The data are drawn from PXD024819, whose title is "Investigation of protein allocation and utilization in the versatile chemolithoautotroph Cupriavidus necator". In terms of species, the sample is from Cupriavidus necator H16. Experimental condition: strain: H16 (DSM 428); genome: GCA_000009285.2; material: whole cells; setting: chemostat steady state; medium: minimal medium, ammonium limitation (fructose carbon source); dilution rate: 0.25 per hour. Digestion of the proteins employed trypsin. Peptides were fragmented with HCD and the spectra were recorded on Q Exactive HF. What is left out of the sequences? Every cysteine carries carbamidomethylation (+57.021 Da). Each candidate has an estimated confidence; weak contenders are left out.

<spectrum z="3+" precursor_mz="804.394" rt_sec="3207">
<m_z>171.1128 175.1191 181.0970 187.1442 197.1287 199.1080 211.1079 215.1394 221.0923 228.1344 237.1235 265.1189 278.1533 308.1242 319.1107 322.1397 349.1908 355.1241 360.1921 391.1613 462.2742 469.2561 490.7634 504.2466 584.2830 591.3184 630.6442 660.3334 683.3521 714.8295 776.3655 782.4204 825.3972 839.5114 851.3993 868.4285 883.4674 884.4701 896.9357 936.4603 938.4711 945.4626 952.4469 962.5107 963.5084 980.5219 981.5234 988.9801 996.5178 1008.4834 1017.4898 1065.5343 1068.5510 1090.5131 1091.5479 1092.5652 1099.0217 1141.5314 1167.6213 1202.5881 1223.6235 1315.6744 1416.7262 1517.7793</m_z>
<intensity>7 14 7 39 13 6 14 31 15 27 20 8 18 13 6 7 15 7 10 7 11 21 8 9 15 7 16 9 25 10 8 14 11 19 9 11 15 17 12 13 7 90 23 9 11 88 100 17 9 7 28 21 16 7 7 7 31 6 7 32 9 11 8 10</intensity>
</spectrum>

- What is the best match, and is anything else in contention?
  1) LTYGSPGSMTTLHLTMEELAMK | 99%

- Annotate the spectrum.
  187.1442 a2, 197.1287 b2-H2O, 215.1394 b2, 221.0923 int(YG), 237.1235 int(TY-CO), 265.1189 int(TY), 278.1533 y2, 308.1242 int(YGS), 322.1397 int(TYG), 349.1908 y3, 360.1921 b3-H2O, 462.2742 y4, 504.2466 b5-H2O, 591.3184 y5, 851.3993 y7, 868.4285 y15²⁺, 896.9357 y16²⁺, 936.4603 y17-H2O²⁺, 945.4626 y17²⁺, 952.4469 y8, 988.9801 y18²⁺, 1008.4834 y19-H2O²⁺, 1017.4898 y19²⁺, 1065.5343 y9, 1090.5131 y20-NH3²⁺, 1099.0217 y20²⁺, 1202.5881 y10, 1315.6744 y11, 1416.7262 y12, 1517.7793 y13

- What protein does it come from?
  UPF0065 protein in gbd 5'region (Q44018), residues 158 to 179 (shared; other genes: 2).

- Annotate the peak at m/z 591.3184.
  The peak at m/z 591.3184 is the ion y5, which here means the last 5 residues (ELAMK), charge 1+.